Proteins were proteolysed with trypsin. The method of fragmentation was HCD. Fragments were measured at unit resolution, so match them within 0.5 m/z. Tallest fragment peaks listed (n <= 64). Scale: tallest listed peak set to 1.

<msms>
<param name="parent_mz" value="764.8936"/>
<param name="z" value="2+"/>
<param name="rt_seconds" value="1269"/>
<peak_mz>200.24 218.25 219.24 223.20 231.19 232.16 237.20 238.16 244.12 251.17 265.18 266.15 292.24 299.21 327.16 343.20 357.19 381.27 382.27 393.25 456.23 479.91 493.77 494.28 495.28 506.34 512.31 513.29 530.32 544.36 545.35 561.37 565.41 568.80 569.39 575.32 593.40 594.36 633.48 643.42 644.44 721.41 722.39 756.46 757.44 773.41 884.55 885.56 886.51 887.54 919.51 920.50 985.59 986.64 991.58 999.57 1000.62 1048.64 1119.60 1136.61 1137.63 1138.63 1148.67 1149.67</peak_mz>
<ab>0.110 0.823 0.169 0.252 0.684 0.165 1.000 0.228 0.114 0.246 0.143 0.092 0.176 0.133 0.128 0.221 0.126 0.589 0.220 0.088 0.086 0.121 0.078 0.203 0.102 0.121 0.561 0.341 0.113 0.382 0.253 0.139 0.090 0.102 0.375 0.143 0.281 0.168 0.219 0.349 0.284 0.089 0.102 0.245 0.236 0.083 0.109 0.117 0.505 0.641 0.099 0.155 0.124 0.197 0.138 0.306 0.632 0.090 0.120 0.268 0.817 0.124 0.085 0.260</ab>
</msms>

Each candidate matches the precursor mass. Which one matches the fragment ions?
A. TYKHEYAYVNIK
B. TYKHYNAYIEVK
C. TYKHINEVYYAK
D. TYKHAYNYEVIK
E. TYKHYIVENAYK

C, sequence TYKHINEVYYAK.

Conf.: 0.99
Matched peaks: 237.20 a2 | 218.25 y2 | 381.27 y3 | 512.31 b4-H2O | 886.51 y7 | 544.36 y4 | 643.42 y5 or b5 | 999.57 y8 | 1136.61 y9 | 382.27 y3 isotope | 265.18 b2 | 985.59 b8 | 1119.60 y9-NH3 | 530.32 b4 | 200.24 y2-H2O | 568.80 y9++ | 393.25 b3 | 1148.67 b9